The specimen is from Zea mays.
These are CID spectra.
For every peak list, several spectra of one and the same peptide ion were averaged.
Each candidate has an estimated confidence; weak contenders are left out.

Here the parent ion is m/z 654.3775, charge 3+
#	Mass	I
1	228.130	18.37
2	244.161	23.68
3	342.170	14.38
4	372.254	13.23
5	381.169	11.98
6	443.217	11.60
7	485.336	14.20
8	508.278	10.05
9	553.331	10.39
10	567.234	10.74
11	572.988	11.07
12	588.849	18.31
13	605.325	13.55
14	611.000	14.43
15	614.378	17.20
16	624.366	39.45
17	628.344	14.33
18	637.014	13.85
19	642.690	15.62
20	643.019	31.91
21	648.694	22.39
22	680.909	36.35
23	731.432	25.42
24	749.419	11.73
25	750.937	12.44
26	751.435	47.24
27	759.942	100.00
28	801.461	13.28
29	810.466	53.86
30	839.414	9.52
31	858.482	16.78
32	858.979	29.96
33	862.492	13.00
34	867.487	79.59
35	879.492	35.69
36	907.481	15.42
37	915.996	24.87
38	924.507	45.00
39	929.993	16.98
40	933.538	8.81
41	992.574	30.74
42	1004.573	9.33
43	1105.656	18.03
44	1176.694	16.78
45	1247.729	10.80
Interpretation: LNNTGTLAALLQHELKPK (confident)
Elemental formula: C87H149N25O26 | Monoisotopic mass: 1960.1106 Da | Bonds covered: 16 of 17 | Residues whose order the peaks leave open: P17-K18
Fragment ions:
  759.942 y14^2
  867.487 y16^2
  810.466 y15^2
  751.435 y6
  924.507 y17^2
  624.366 y11^2
  680.909 y12^2
  879.492 y7
  992.574 y8
  858.979 y16-NH3^2
  731.432 y13^2
  915.996 y17-NH3^2
  244.161 y2
  648.694 parent-NH3^3
  228.130 b2
  588.849 y10^2
  1105.656 y9
  614.378 y5
  858.482 y16-H2O^2
  1176.694 y10
  342.170 b3
  485.336 y4
  801.461 y15-H2O^2
  372.254 y3
  750.937 y14-H2O^2
  443.217 b4
  1247.729 y11
  553.331 y9^2
  508.278 int HELK
  839.414 b9-NH3